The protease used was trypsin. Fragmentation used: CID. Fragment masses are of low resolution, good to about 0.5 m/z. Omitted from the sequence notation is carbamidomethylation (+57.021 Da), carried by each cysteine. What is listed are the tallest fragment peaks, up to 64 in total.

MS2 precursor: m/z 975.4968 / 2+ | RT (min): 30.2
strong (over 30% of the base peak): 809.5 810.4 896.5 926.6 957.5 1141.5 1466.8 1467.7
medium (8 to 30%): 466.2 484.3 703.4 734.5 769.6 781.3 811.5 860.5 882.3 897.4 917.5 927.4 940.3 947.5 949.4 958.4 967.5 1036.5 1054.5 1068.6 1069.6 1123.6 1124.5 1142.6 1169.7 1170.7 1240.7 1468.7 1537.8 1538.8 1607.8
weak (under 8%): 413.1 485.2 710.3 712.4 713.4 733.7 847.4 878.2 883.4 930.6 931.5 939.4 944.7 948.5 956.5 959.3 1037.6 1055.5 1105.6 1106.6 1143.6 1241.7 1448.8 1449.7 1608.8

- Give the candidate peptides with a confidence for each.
  SPVEAPEATTASPPSNAPVK
Match confidence: 0.99

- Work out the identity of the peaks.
  712.4 = y7, 809.5 = y8, 896.5 = y9, 967.5 = y10, 1068.6 = y11, 1169.7 = y12, 1240.7 = y13, 1466.8 = y15, 1537.8 = y16, 769.6 = y16^2, 413.1 = b4, 484.3 = b5, 710.3 = b7, 781.3 = b8, 882.3 = b9, 1054.5 = b11, 1141.5 = b12, 1607.8 = b17, 949.4 = y10-H2O, 1448.8 = y15-H2O, 466.2 = b5-H2O, 1036.5 = b11-H2O, 1123.6 = b12-H2O, 485.2 = b5 isotope, 810.4 = y8 isotope, 897.4 = y9 isotope, 1037.6 = b11-H2O isotope, 1055.5 = b11 isotope, 1069.6 = y11 isotope, 1124.5 = b12-H2O isotope, 1142.6 = b12 isotope, 1170.7 = y12 isotope, 1241.7 = y13 isotope, 1467.7 = y15 isotope, 1538.8 = y16 isotope, 1608.8 = b17 isotope